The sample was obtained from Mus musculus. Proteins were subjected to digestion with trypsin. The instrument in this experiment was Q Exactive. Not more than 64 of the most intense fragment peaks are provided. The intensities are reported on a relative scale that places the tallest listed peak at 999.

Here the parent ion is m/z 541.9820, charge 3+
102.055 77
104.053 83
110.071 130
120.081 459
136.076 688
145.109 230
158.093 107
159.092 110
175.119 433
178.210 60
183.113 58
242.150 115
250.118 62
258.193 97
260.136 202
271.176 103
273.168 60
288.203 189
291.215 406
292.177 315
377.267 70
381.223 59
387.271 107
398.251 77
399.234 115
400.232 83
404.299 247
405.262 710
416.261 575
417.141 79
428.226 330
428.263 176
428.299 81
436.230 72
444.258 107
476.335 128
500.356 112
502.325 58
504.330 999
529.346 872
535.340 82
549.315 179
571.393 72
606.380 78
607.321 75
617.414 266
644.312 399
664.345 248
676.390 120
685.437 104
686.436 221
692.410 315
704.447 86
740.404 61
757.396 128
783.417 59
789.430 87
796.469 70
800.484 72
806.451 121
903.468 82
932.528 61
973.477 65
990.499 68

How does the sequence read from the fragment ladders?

Precursor (3+) at m/z 541.9820: neutral mass 1622.924 Da.

The y ions, taken from the C-terminus, build up from water plus a proton (19.018):
y1 175.119: +156.101 = R
y2 288.203: +113.084 = L/I
y3 416.261: +128.058 = Q
y4 529.346: +113.085 = L/I
y5 692.410: +163.064 = Y
y6 806.451: +114.041 = N
Going from the last y ion to the whole peptide (MH+): 817.48 = unidentified residues

b series, read from the N-terminus, starting from a proton (1.007):
b1 292.177: +291.170 = F with the terminal +144.10
b2 405.262: +113.085 = L/I
b3 504.330: +99.068 = V
b4 617.414: +113.084 = L/I
b5 704.447: +87.033 = S
b7 932.528: +228.081 = a gap, perhaps M + P, or N + N

Across the two ladders, b 704.447 to the complement of y 806.451: 114.04 = N

Answer: the peptide is (+144.10)-FIVLSNNYLQIR, with calculated mass 1622.927 Da. The mass differences alone cannot distinguish L from I.

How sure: almost certain
Peaks accounted for: 175.119 [y1] | 288.203 [y2] | 416.261 [y3] | 529.346 [y4] | 692.410 [y5] | 806.451 [y6] | 292.177 [b1] | 405.262 [b2] | 504.330 [b3] | 617.414 [b4] | 704.447 [b5] | 932.528 [b7] | 158.093 [y1-NH3] | 271.176 [y2-NH3] | 398.251 [y3-H2O] | 399.234 [y3-NH3] | 789.430 [y6-NH3] | 903.468 [y7-NH3] | 990.499 [y8-NH3] | 686.436 [b5-H2O] | 800.484 [b6-H2O] | 377.267 [a2] | 476.335 [a3] | 242.150 [LQ internal] | 120.081 [imm(F)] | 136.076 [imm(Y)] | 145.109 [tag ion]